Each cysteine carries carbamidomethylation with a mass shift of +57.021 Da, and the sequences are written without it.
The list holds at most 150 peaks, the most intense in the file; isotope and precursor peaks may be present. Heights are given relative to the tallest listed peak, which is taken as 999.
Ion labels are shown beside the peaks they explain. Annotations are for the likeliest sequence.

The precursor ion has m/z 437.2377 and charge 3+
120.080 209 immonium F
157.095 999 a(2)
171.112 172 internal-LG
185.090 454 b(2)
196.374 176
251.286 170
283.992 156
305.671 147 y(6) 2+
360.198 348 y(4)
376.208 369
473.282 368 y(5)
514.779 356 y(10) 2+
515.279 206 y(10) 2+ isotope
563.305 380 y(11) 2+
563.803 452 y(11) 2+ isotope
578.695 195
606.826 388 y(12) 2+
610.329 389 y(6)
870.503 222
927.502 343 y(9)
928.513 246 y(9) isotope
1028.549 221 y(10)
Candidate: PSPTGFLHLGGAR
Est. probability: 0.99
Precursor mass error: -2.0 ppm; Bonds covered: 7 of 12; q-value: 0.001; Cleavage: one end was not made by the enzyme; Order taken from the database: G5-L7, G10-R13

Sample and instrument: Digested with trypsin. MS2 spectra: HCD, acquired on Orbitrap Exploris 480.